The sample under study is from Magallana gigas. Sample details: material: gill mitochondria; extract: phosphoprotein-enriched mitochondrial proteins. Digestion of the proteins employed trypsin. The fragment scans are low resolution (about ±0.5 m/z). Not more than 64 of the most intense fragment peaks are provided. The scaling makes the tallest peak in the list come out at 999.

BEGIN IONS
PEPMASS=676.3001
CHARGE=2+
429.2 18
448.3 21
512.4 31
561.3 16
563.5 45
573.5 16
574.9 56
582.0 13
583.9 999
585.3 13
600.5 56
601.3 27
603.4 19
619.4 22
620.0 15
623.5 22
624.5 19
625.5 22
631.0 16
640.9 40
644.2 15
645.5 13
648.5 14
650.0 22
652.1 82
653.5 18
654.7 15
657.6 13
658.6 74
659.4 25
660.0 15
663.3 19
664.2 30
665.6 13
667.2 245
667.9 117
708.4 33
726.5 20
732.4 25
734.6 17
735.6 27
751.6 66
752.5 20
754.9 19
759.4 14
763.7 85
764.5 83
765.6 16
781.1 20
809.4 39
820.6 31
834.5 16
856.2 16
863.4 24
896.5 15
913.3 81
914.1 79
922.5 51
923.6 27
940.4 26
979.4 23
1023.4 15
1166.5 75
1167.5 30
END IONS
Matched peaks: 583.9 [y10++], 619.4 [y11++], 667.2 [parent-H2O++], 708.4 [y6+], 809.4 [y7+], 922.5 [y8-H2O+], 923.6 [y8-H2O+ isotope], 940.4 [y8+], 1166.5 [y10+], 1167.5 [y10+ isotope]
ID: NAPEMTFDDVGR
Match probability: 0.98
Competing matches: none
Mods: none; Elemental formula: C56H86N16O21S; Precursor error: -1.3 ppm; Explained intensity: 48%; Bond coverage: 5 of 11; Organism: Magallana gigas; Residues whose order the peaks leave open: P3-E4, F7-R12